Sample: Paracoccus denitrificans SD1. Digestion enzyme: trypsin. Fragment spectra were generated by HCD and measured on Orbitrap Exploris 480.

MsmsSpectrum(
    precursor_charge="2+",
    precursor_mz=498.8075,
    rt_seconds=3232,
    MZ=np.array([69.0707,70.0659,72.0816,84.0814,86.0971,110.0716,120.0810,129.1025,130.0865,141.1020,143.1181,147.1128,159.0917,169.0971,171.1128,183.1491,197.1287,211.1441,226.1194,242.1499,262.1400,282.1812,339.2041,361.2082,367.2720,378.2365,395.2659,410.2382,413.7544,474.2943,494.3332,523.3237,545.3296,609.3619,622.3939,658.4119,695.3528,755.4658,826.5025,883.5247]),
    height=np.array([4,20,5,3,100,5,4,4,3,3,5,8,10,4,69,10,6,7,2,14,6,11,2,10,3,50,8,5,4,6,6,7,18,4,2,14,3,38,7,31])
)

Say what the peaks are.
147.1128 is y1 +K, 262.1400 is y2 +D, 361.2082 is y3 +V, 474.2943 is y4 +I, 545.3296 is y5 +A, 658.4119 is y6 +L, 755.4658 is y7 +P, 378.2365 is y7²⁺, 826.5025 is y8 +A, 413.7544 is y8²⁺, 883.5247 is y9 +G, 171.1128 is b2 +IG, 242.1499 is b3 +A, 339.2041 is b4 +P, 523.3237 is b6 +LA, 129.1025 is y1-H2O, 130.0865 is y1-NH3, 143.1181 is a2, 141.1020 is internal AP-CO, 169.0971 is internal AP, 183.1491 is internal PL-CO, 211.1441 is internal PL, 226.1194 is internal GAP, 282.1812 is internal APL, 395.2659 is internal PLAI, 494.3332 is internal PLAIV, 609.3619 is internal PLAIVD, 70.0659 is Imm-P, 72.0816 is Imm-V, 84.0814 is Imm-K-NH3, 86.0971 is Imm-L/I

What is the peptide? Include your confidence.
IGAPLAIVDK
Match confidence: high, 99%
Not ruled out: none found

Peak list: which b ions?
b2, b3, b4 and b6.

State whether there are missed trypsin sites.
None.

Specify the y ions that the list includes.
y1, y2, y3, y4, y5, y6, y7, y8 and y9.

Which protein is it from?
Ribose-phosphate pyrophosphokinase (prs, A1B8P5), residues 195 to 204.